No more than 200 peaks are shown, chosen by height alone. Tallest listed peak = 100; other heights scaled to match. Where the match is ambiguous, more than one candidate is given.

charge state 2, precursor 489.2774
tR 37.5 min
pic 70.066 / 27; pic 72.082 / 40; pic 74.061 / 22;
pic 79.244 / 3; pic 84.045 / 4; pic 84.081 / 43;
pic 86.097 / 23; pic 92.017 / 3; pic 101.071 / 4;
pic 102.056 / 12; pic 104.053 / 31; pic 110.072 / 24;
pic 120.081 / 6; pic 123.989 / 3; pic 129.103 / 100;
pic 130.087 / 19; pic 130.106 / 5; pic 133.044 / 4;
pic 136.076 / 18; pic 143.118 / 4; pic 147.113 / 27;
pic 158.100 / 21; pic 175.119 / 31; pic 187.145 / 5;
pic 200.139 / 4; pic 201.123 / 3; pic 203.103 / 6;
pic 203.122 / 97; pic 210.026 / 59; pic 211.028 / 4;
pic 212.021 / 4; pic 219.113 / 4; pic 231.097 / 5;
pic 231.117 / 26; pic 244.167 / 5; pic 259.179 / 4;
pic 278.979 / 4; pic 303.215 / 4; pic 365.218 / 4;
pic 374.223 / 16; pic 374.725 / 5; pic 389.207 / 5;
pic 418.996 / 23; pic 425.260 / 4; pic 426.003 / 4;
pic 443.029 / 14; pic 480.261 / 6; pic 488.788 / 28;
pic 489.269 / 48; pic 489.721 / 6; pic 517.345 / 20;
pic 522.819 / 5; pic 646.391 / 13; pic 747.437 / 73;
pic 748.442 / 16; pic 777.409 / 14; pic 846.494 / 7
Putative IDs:
1. MVTETIKR (high)
Modified residues: none
Formula: C41H76N12O13S
Precursor error: +2.8 ppm
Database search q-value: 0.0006
Taxon: Drosophila melanogaster
Matched peaks:
y1: 175.119
y2: 303.215
y4: 517.345
y4^2+: 259.179
y5: 646.391
y6: 747.437
y6^2+: 374.223
b2: 231.117
y6-H2O^2+: 365.218
a2: 203.122
int VT: 201.123
int TE-CO: 203.103
int TE: 231.097
immonium V: 72.082
immonium T: 74.061
immonium E-H2O: 84.045
immonium K-NH3: 84.081
immonium L/I: 86.097
immonium E: 102.056
immonium M: 104.053
y6^2+ M+1: 374.725
y6 M+1: 748.442

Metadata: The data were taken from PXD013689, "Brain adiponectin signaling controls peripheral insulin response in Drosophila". This sample is of Drosophila melanogaster origin. The sample: material: whole larvae lysate; extract: anti-Myc immunoprecipitation. Proteins were digested with trypsin. The peptides were measured on Q Exactive.